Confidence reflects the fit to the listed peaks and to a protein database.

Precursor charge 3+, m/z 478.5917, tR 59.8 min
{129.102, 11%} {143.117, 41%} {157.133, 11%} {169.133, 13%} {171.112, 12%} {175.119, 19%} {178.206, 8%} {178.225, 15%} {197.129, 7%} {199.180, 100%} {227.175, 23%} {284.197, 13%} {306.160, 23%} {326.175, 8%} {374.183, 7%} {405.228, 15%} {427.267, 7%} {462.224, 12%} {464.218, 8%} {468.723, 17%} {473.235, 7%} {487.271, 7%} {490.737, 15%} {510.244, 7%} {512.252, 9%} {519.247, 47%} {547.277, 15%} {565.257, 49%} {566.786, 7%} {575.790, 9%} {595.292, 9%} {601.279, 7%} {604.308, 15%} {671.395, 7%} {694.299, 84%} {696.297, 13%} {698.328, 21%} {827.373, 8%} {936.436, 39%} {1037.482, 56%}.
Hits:
  LLGITK(gg)EC(cam)VMR (very high, 99%)
Precursor error: +0.2 ppm | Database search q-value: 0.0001 | Protein's organism: Homo sapiens | Precursor neutral mass: 1432.753 Da
Ion assignments:
143.117  internal-LG-28
171.112  internal-LG
175.119  y1
199.180  a2
227.175  b2
284.197  b3
306.160  y2
405.228  y3
468.723  y6(2+)
473.235  internal-TK(gg)E
510.244  y7-18(2+)
519.247  y7(2+)
565.257  y4
566.786  y8-18(2+)
575.790  y8(2+)
595.292  y9-18(2+)
694.299  y5
936.436  y6
1037.482  y7

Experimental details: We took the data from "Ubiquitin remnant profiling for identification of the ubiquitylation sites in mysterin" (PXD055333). Species sampled: Homo sapiens. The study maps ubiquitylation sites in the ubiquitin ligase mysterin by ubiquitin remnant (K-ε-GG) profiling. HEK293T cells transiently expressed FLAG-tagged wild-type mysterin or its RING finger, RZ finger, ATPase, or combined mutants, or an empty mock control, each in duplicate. HEK293T lysates trypsin-digested; K-ε-GG ubiquitin remnant peptides enriched (PTMScan kit); EASY-nLC 1200 C18 120-min gradient; Orbitrap Fusion Lumos DDA, HCD 30%. The peptides result from digestion with trypsin. The instrument in this experiment was Orbitrap Fusion Lumos; ions were fragmented by HCD.